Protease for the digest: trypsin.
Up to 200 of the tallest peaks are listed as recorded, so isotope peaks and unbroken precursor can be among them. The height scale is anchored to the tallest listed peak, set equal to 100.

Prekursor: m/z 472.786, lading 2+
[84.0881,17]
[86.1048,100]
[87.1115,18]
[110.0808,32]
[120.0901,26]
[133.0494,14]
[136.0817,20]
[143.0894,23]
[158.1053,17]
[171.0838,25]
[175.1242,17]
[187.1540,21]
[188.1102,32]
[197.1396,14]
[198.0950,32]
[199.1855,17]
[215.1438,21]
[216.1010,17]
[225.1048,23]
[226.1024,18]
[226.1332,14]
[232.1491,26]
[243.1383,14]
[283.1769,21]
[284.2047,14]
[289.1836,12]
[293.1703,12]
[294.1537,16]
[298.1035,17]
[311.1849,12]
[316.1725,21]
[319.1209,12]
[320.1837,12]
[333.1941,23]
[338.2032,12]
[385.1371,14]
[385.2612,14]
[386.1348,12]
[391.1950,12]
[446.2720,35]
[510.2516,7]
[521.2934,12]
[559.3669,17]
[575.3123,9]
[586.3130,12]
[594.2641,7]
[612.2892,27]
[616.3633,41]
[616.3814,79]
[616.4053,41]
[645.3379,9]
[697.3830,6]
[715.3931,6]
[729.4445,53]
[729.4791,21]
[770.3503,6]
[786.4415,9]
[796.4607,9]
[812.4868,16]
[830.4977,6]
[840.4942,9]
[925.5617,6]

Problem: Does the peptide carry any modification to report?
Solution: Negative.

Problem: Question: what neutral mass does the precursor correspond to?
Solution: Multiplying (m/z − 1.00728) by 2 gives a neutral mass of 943.557 Da.

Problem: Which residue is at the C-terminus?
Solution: Arginine (R).

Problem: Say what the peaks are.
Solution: y1 = 175.1242, b2 = 216.1010, y3 = 333.1941, y4 = 446.2720, y5 = 559.3669, y6 = 616.3814, y7 = 729.4791, y8-H2O = 812.4868, y8 = 830.4977

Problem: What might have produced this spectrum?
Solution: NTIGLITGR
Match confidence: very high

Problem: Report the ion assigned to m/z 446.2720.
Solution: m/z 446.2720 corresponds to y4, i.e. the last 4 residues (ITGR), charge 1+.

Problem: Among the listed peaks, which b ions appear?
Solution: b2.